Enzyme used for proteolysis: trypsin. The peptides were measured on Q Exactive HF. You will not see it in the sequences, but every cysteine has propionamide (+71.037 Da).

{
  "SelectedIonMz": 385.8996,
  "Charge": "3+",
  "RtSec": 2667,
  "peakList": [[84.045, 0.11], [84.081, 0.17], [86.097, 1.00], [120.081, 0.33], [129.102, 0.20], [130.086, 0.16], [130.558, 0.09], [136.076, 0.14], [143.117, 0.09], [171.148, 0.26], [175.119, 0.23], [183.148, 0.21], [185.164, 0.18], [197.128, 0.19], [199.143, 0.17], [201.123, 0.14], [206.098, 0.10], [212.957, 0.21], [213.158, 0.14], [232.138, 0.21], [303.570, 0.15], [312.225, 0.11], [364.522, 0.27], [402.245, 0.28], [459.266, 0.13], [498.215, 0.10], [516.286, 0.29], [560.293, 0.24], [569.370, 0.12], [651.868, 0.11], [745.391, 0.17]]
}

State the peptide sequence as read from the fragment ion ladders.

With a charge of 3+, the precursor at m/z 385.8996 amounts to 1154.677 Da as a neutral molecule.

Starting from water plus a proton (19.018), the y series reads from the C-terminus:
y1 175.119: +156.101 = R
y2 232.138: +57.019 = G
y4 402.245: +170.107 = tentatively A + V, or G + L/I, order unknown
y5 459.266: +57.021 = G
y6 516.286: +57.020 = G
y? 745.391: +229.105 = tentatively Q + T, order unknown
Final y -> MH+: 410.29 = an open gap

The b-ion series, read from the N-terminus, with a start of 1.007 (one proton):
b2 199.143: +198.136 = maybe V + V
b3 312.225: +113.082 = L/I
b? 569.370: +257.145 = tentatively E + K, or R + T, order unknown

b 312.225 plus y 745.391 differs from the neutral mass plus two protons by 99.08 = V
b 569.370 plus y 745.391 differs from the neutral mass plus two protons by 158.07 = tentatively A + S, or G + T, order unknown
b 569.370 plus y 516.286 differs from the neutral mass plus two protons by 71.04 = A

So far the sequence reads [gap 198.136]LV[gap 158.07]AGG[gap 170.107]GR, with masses in place of the unread parts. L = Leu or Ile.

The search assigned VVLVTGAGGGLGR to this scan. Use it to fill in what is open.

VV weighs 198.137, for the gap of 198.136.
TG weighs 158.069, for the gap of 158.07.
GL weighs 170.106, for the gap of 170.107.
Calculated mass 1154.677 Da; observed 1154.677 Da.

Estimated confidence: confident, 99%
Fragment matches:
* 86.10 = Imm-L/I
* 171.15 = a2
* 175.12 = y1
* 185.16 = internal VL-CO
* 199.14 = b2
* 201.12 = internal VT
* 213.16 = internal VL
* 232.14 = y2
* 312.23 = b3
* 402.25 = y4
* 459.27 = y5
* 516.29 = y6
* 569.37 = b6
* 745.39 = y9